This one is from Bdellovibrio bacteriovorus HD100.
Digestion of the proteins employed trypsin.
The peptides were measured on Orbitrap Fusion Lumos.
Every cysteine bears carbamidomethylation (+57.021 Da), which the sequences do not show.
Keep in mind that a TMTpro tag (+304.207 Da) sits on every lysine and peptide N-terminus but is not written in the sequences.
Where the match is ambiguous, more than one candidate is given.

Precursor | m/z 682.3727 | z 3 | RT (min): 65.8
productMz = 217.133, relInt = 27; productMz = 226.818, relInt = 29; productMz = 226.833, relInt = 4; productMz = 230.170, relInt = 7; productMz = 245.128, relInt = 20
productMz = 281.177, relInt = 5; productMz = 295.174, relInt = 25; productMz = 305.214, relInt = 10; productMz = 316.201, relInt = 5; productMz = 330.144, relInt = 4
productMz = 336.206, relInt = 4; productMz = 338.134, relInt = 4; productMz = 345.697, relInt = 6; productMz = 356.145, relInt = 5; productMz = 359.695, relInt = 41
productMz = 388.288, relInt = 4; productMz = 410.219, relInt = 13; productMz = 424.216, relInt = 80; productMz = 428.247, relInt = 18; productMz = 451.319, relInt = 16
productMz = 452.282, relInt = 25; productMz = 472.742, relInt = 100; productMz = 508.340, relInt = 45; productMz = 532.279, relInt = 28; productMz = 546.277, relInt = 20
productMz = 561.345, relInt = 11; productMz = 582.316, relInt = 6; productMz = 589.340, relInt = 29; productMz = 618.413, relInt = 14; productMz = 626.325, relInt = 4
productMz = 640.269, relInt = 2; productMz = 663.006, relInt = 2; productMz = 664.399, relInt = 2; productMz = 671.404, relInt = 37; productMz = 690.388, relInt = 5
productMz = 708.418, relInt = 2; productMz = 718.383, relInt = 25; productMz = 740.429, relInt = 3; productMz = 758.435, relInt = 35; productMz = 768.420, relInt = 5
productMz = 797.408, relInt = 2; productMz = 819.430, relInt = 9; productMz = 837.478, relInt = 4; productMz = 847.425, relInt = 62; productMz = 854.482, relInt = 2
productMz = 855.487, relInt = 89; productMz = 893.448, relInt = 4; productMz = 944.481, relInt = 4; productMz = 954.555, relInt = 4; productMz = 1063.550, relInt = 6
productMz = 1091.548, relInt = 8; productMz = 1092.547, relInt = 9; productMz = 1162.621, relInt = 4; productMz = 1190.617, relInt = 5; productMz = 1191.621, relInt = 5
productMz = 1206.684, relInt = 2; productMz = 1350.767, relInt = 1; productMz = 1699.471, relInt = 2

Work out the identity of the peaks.
y1 +K: 451.319
y2 +G: 508.340
y3 +Y: 671.404
y3++: 336.206
y4 +S: 758.435
y5 +P: 855.487
y5++: 428.247
y6 +V: 954.555
y11++: 797.408
b1 +F: 452.282
b2 +H: 589.340
b2++: 295.174
b3 +E: 718.383
b3++: 359.695
b4 +E: 847.425
b4++: 424.216
b5 +P: 944.481
b5++: 472.742
b6 +F: 1091.548
b6++: 546.277
b7 +V: 1190.617
y4-H2O: 740.429
y5-H2O: 837.478
a2: 561.345
a3: 690.388
a4: 819.430
a6: 1063.550
a7: 1162.621
PF-CO internal: 217.133
PF internal: 245.128
EEP-H2O internal: 338.134
EEP internal: 356.145
cleaved tag: 305.214
b6 isotope: 1092.547
b7 isotope: 1191.621

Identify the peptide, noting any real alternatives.
FHEEPFVPSYGK
Certainty: confident

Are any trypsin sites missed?
No site was missed.

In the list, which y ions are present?
y1, y2, y3, y4, y5, y6 and y11.